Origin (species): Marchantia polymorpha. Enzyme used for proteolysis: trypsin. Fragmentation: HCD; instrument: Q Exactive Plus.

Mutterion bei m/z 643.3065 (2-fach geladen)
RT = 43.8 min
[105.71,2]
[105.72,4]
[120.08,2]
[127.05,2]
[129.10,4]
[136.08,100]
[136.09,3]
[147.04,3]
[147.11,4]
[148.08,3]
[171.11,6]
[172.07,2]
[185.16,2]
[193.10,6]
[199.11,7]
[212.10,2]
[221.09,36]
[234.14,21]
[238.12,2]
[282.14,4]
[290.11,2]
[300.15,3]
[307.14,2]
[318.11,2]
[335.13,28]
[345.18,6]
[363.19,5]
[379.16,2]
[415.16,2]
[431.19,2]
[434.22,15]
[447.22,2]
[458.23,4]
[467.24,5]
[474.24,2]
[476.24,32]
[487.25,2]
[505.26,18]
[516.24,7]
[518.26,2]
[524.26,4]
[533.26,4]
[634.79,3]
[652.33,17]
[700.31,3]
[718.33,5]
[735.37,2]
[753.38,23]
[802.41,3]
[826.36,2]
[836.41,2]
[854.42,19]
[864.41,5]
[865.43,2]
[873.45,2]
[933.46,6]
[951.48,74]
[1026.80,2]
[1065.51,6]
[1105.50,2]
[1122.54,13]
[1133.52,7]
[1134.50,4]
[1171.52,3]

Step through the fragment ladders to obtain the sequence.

The precursor ion at m/z 643.3065 carries charge 2+, so its neutral mass is 1284.598 Da.

Reading from the C-terminal end, the y series starts at water plus a proton (19.018):
y1 147.11: +128.09 = K
y2 234.14: +87.03 = S
y3 363.19: +129.05 = E
y4 434.22: +71.03 = A
y5 505.26: +71.04 = A
y6 652.33: +147.07 = F
y7 753.38: +101.05 = T
y8 854.42: +101.04 = T
y9 951.48: +97.06 = P
y11 1122.54: +171.06 = maybe G + N; order not shown
From the last y ion to the intact peptide (MH+): 163.07 = Y

The b ions, taken from the N-terminus, build up from a proton (1.007):
b2 221.09: +220.08 = maybe G + Y; order not shown
b3 335.13: +114.04 = N

Given the precursor mass, the b ion at 221.09 and the y ion at 1122.54 break bonds that are 57.02 apart: G

The matched sequence, YGNPTTFAAESK, has a theoretical mass of 1284.599 Da.

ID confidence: confident
Peak identities: 120.08 (Imm-F), 129.10 (y1-H2O), 136.08 (Imm-Y), 147.11 (y1), 171.11 (internal-PT-CO), 172.07 (internal-GN), 193.10 (a2), 199.11 (internal-PT), 212.10 (internal-NP), 221.09 (b2), 234.14 (y2), 282.14 (internal-PTT-H2O), 300.15 (internal-PTT), 307.14 (a3), 318.11 (b3-NH3), 335.13 (b3), 345.18 (y3-H2O), 363.19 (y3), 415.16 (b4-NH3), 434.22 (y4), 447.22 (internal-PTTF), 467.24 (y9-H2O^2), 476.24 (y9^2), 487.25 (y5-H2O), 505.26 (y5), 518.26 (internal-PTTFA), 524.26 (y10-H2O^2), 533.26 (y10^2), 634.79 (precursor-NH3^2), 652.33 (y6), 735.37 (y7-H2O), 753.38 (y7), 836.41 (y8-H2O), 854.42 (y8), 933.46 (y9-H2O), 951.48 (y9), 1122.54 (y11)